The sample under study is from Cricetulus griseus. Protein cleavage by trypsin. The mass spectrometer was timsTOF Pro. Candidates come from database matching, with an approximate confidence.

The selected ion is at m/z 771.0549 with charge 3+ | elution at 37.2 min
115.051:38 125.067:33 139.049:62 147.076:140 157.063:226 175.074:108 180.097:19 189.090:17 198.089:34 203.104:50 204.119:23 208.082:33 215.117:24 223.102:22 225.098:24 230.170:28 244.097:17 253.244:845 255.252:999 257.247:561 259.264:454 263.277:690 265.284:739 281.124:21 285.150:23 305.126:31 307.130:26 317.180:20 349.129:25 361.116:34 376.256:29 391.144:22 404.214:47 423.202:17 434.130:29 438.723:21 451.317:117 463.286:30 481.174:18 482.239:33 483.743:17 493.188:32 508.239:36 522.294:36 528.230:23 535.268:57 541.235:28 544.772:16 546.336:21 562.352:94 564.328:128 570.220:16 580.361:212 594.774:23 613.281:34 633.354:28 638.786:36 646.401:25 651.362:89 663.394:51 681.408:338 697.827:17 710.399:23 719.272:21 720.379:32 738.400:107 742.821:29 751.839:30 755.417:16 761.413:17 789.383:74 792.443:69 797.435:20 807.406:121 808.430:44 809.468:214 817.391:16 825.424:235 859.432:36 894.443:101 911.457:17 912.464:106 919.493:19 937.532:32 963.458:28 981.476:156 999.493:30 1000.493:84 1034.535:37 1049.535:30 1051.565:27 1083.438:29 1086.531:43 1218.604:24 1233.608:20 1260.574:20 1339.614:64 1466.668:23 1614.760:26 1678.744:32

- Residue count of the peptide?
  Its length is 17 residues.

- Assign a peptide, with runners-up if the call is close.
  [TMTpro]-ASTSSSSSSSSNQQTEK[TMTpro] (99%)

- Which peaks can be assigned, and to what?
  b1	376.256
y1	451.317
b2	463.286
y2-H2O	562.352
b3	564.328
y2	580.361
b4-H2O	633.354
b4	651.362
y3-H2O	663.394
y3	681.408
a5	710.399
b5-H2O	720.379
b5	738.400
y4-NH3	792.443
a6	797.435
b6-H2O	807.406
y4	809.468
b6	825.424
b7-H2O	894.443
b7	912.464
y5	937.532
b8-H2O	981.476
b8	999.493
y6-NH3	1034.535
y6	1051.565
b9	1086.531
b11	1260.574

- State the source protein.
  E2 ubiquitin-conjugating enzyme (LOC100767156, A0A8C2QCM6), residues 8 to 24.